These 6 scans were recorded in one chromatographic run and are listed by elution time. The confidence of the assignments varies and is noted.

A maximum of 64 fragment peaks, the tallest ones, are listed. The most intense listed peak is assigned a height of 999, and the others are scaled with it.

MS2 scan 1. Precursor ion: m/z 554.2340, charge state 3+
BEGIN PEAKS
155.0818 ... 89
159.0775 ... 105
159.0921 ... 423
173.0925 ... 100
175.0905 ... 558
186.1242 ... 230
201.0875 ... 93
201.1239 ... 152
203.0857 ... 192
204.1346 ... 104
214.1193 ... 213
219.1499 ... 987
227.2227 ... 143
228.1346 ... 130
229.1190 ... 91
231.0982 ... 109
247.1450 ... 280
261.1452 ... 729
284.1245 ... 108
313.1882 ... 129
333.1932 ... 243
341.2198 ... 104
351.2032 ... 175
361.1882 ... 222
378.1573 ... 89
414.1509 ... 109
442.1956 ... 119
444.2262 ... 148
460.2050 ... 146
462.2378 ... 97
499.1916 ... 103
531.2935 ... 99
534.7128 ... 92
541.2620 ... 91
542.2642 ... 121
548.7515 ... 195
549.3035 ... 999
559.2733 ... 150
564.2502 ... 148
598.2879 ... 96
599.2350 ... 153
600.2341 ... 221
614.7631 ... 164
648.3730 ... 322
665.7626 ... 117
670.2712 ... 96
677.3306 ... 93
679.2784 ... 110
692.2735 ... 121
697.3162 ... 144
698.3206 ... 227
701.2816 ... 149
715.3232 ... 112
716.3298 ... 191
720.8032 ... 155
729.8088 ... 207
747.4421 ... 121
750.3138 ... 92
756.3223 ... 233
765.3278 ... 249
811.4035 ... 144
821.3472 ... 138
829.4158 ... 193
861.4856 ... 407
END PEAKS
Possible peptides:
- MATEVAADSLGDEWK, carrying a calcium ion in place of two protons (+37.947 Da) at an undetermined site	0.40
Explained peaks:
| m/z | ion |
|---|---|
| 159.0921 | imm. W |
| 175.0905 | a2 |
| 203.0857 | b2 |
| 333.1932 | y2 |
| 444.2262 | y3-H2O |
| 462.2378 | y3 |
| 614.7631 | y11^2+ |
| 679.2784 | y12^2+ |
| 720.8032 | y13-H2O^2+ |
| 729.8088 | y13^2+ |
| 756.3223 | y14-H2O^2+ |
| 765.3278 | y14^2+ |

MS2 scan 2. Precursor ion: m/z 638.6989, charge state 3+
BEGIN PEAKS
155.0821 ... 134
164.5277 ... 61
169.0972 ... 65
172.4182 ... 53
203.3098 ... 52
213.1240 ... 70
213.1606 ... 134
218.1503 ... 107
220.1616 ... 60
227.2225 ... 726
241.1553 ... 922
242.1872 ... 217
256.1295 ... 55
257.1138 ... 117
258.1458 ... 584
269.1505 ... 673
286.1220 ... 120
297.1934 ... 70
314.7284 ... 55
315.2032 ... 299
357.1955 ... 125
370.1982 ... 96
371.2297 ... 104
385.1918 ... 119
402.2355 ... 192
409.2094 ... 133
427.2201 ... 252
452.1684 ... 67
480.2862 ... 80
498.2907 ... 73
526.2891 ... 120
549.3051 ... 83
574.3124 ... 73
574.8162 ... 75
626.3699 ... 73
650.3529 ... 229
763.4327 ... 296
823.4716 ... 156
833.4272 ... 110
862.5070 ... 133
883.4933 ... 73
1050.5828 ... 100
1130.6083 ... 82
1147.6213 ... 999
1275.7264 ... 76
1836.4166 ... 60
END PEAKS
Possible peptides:
- [+26.0157]-IETGVLKPGMVLTFSPAK	0.85
Bond coverage: 13 of 17
Explained peaks:
| m/z | ion |
|---|---|
| 155.0821 | int. PG |
| 169.0972 | int. PA |
| 213.1606 | int. VL |
| 218.1503 | y2 |
| 241.1553 | a2 |
| 242.1872 | int. LK |
| 256.1295 | int. SPA |
| 258.1458 | int. TGV |
| 269.1505 | b2 |
| 286.1220 | int. PGM |
| 297.1934 | y3-H2O |
| 315.2032 | y3 |
| 370.1982 | b3 |
| 371.2297 | int. TGVL |
| 385.1918 | int. PGMV |
| 402.2355 | y4 |
| 409.2094 | b4-H2O |
| 427.2201 | b4 |
| 498.2907 | a5 |
| 526.2891 | b5 |
| 549.3051 | y5 |
| 574.3124 | y11^2+ |
| 574.8162 | y11^2+ isotope |
| 650.3529 | y6 |
| 763.4327 | y7 |
| 823.4716 | y16^2+ |
| 862.5070 | y8 |
| 1147.6213 | y11 |
| 1275.7264 | y12 |

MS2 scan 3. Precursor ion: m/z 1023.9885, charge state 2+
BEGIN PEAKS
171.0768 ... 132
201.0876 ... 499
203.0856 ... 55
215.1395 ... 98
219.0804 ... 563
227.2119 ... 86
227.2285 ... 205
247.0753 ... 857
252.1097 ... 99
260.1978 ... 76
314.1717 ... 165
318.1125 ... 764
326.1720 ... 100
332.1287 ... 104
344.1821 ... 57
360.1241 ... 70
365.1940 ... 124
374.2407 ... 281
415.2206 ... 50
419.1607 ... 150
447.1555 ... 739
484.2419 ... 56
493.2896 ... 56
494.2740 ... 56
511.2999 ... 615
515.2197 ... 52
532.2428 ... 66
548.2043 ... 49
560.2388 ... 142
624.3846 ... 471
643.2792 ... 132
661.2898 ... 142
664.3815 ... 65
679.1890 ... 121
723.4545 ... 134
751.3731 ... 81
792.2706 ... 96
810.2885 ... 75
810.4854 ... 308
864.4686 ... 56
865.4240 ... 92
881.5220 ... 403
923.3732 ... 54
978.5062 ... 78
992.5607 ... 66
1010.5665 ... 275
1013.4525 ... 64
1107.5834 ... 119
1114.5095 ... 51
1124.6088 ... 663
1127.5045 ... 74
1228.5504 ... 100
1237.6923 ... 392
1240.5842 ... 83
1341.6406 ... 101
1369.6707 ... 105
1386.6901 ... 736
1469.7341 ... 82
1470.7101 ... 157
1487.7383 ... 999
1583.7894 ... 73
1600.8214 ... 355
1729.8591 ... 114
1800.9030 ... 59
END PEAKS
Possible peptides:
- DMAELTC[+45.9877]LNEASVLHNLK	0.90
Explained peaks:
| m/z | ion |
|---|---|
| 201.0876 | int. AE |
| 203.0856 | int. MA |
| 215.1395 | int. LT |
| 219.0804 | a2 |
| 247.0753 | b2 |
| 252.1097 | int. HN |
| 260.1978 | y2 |
| 314.1717 | int. AEL |
| 318.1125 | b3 |
| 326.1720 | int. ELT-H2O |
| 332.1287 | int. MAE |
| 344.1821 | int. ELT |
| 365.1940 | int. LHN |
| 374.2407 | y3 |
| 415.2206 | int. AELT |
| 419.1607 | a4 |
| 447.1555 | b4 |
| 493.2896 | y4-H2O |
| 494.2740 | y4-NH3 |
| 511.2999 | y4 |
| 532.2428 | a5 |
| 560.2388 | b5 |
| 624.3846 | y5 |
| 643.2792 | b6-H2O |
| 661.2898 | b6 |
| 723.4545 | y6 |
| 792.2706 | b7-H2O |
| 810.2885 | b7 |
| 810.4854 | y7 |
| 881.5220 | y8 |
| 923.3732 | b8 |
| 992.5607 | y9-H2O |
| 1010.5665 | y9 |
| 1107.5834 | y10-NH3 |
| 1124.6088 | y10 |
| 1237.6923 | y11 |
| 1369.6707 | y12-NH3 |
| 1386.6901 | y12 |
| 1469.7341 | y13-H2O |
| 1470.7101 | y13-NH3 |
| 1487.7383 | y13 |
| 1583.7894 | y14-NH3 |
| 1600.8214 | y14 |
| 1729.8591 | y15 |
| 1800.9030 | y16 |

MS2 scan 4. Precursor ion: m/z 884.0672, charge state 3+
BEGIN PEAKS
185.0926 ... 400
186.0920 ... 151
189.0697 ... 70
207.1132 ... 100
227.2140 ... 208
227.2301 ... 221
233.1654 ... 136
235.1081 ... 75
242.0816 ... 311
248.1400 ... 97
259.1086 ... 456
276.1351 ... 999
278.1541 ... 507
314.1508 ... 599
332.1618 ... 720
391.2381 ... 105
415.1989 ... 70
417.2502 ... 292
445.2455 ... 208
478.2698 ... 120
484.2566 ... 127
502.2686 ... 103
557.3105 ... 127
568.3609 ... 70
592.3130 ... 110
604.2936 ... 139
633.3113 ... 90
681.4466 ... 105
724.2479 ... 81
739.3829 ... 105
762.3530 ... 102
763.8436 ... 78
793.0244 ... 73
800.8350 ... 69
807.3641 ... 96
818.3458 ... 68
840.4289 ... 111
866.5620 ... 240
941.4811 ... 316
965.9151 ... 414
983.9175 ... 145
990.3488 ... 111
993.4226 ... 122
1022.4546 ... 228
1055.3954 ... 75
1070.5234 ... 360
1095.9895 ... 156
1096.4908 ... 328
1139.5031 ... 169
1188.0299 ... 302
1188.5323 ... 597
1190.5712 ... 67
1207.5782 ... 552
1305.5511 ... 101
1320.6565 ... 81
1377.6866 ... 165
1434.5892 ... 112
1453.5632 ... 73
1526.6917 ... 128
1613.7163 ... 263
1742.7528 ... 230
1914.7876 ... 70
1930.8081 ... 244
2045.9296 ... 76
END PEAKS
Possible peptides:
- FQPSFLGMESC[+45.9877]GIHETTFNSIMK	0.90
Explained peaks:
| m/z | ion |
|---|---|
| 185.0926 | int. PS |
| 189.0697 | int. GM |
| 207.1132 | int. SF-CO |
| 235.1081 | int. SF |
| 248.1400 | a2 |
| 259.1086 | b2-NH3 |
| 276.1351 | b2 |
| 278.1541 | y2 |
| 314.1508 | int. PSF-H2O |
| 332.1618 | int. PSF |
| 391.2381 | y3 |
| 445.2455 | int. PSFL |
| 478.2698 | y4 |
| 502.2686 | int. PSFLG |
| 592.3130 | y5 |
| 604.2936 | y10^2+ |
| 633.3113 | int. PSFLGM |
| 739.3829 | y6 |
| 763.8436 | y13^2+ |
| 807.3641 | y14^2+ |
| 840.4289 | y7 |
| 941.4811 | y8 |
| 965.9151 | y17^2+ |
| 1022.4546 | y18^2+ |
| 1070.5234 | y9 |
| 1095.9895 | y19^2+ |
| 1096.4908 | y19^2+ isotope |
| 1139.5031 | y20^2+ |
| 1188.0299 | y21^2+ |
| 1188.5323 | y21^2+ isotope |
| 1207.5782 | y10 |
| 1320.6565 | y11 |
| 1377.6866 | y12 |
| 1526.6917 | y13 |
| 1613.7163 | y14 |
| 1742.7528 | y15 |
| 1930.8081 | y17 |

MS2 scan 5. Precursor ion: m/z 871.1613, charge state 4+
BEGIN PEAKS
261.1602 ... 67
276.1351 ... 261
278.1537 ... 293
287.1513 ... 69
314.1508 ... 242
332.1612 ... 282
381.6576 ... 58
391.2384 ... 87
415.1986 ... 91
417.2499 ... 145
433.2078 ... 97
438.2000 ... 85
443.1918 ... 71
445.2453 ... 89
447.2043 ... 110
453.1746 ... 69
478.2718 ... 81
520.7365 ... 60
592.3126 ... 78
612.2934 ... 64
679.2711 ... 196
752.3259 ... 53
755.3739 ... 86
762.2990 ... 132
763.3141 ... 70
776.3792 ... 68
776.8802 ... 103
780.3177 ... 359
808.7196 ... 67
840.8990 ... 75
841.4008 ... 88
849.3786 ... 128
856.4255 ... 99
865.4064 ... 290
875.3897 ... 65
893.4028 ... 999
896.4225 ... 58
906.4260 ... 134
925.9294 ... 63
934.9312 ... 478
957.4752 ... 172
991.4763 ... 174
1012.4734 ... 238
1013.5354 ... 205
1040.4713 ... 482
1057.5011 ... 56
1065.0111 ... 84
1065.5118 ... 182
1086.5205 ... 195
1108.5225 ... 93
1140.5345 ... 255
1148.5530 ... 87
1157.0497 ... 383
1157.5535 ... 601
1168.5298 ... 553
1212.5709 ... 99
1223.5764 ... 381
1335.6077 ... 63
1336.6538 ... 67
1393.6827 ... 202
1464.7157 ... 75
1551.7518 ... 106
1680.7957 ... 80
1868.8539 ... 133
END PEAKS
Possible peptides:
- FRC[+45.9877]PETLFQPSFIGMESAGIHETTYNSIMK with an M+1 precursor	0.90
Explained peaks:
| m/z | ion |
|---|---|
| 261.1602 | int. LF |
| 276.1351 | int. FQ |
| 278.1537 | y2 |
| 287.1513 | b2-NH3 |
| 314.1508 | int. PSF-H2O |
| 332.1612 | int. PSF |
| 381.6576 | b6-H2O^2+ |
| 391.2384 | y3 |
| 438.2000 | b7-H2O^2+ |
| 445.2453 | int. PSFI |
| 447.2043 | b7^2+ |
| 453.1746 | b3 |
| 478.2718 | y4 |
| 520.7365 | b8^2+ |
| 592.3126 | y5 |
| 612.2934 | y10^2+ |
| 679.2711 | b5 |
| 752.3259 | a6 |
| 755.3739 | y6 |
| 776.3792 | y14^2+ |
| 776.8802 | y14^2+ isotope |
| 780.3177 | b6 |
| 840.8990 | y15^2+ |
| 841.4008 | y15^2+ isotope |
| 856.4255 | y7 |
| 865.4064 | a7 |
| 875.3897 | b7-H2O |
| 893.4028 | b7 |
| 906.4260 | y16^2+ |
| 925.9294 | y17-H2O^2+ |
| 934.9312 | y17^2+ |
| 957.4752 | y8 |
| 991.4763 | y18^2+ |
| 1012.4734 | a8 |
| 1040.4713 | b8 |
| 1065.0111 | y19^2+ |
| 1065.5118 | y19^2+ isotope |
| 1086.5205 | y9 |
| 1108.5225 | y20^2+ |
| 1140.5345 | a9 |
| 1157.0497 | y21^2+ |
| 1157.5535 | y21^2+ isotope |
| 1168.5298 | b9 |
| 1212.5709 | y22-NH3^2+ |
| 1223.5764 | y10 |
| 1336.6538 | y11 |
| 1393.6827 | y12 |
| 1464.7157 | y13 |
| 1551.7518 | y14 |
| 1680.7957 | y15 |
| 1868.8539 | y17 |

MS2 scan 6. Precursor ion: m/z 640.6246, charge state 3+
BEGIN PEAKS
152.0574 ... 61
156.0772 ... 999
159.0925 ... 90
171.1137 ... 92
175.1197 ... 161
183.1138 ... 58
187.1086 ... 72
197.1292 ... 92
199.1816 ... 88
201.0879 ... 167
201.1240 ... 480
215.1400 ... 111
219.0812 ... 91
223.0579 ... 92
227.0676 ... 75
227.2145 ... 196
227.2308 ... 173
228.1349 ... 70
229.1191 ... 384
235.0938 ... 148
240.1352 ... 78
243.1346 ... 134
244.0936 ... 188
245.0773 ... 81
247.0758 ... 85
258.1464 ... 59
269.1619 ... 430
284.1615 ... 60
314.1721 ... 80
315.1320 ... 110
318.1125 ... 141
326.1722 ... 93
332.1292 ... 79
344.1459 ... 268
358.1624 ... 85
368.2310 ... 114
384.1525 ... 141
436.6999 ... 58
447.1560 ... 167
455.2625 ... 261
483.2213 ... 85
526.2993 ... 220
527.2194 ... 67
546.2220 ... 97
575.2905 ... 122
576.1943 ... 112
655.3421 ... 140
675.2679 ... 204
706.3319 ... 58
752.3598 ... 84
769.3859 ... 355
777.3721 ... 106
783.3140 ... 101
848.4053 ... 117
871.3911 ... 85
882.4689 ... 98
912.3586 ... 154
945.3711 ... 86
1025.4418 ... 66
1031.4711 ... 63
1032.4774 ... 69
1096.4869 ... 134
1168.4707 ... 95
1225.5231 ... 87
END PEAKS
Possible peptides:
- VEDMAELTC[+45.9877]LNEASVLH	0.90
Explained peaks:
| m/z | ion |
|---|---|
| 156.0772 | y1 |
| 187.1086 | int. SV |
| 197.1292 | int. LT-H2O |
| 201.0879 | int. AE |
| 201.1240 | a2 |
| 215.1400 | int. LT |
| 219.0812 | int. DM-CO |
| 227.0676 | int. ED-H2O |
| 228.1349 | y4^2+ |
| 229.1191 | b2 |
| 240.1352 | int. ASV-H2O |
| 243.1346 | int. EL |
| 244.0936 | int. NE |
| 245.0773 | int. ED |
| 247.0758 | int. DM |
| 258.1464 | int. ASV |
| 269.1619 | y2 |
| 314.1721 | int. AEL |
| 315.1320 | int. NEA |
| 318.1125 | int. DMA |
| 332.1292 | int. MAE |
| 344.1459 | b3 |
| 368.2310 | y3 |
| 447.1560 | int. EDMA |
| 455.2625 | y4 |
| 526.2993 | y5 |
| 546.2220 | b5 |
| 655.3421 | y6 |
| 675.2679 | b6 |
| 752.3598 | y7-NH3 |
| 769.3859 | y7 |
| 871.3911 | b8-H2O |
| 882.4689 | y8 |
| 1031.4711 | y9 |
| 1032.4774 | y9 isotope |

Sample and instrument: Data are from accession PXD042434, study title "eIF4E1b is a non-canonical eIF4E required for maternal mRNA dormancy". The sample under study is from Danio rerio. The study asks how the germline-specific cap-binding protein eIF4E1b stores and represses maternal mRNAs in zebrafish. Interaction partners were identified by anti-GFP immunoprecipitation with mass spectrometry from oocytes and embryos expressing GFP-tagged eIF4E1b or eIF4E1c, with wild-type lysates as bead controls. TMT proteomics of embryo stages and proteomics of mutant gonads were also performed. Digestion enzyme: trypsin. Ions fragmented via HCD.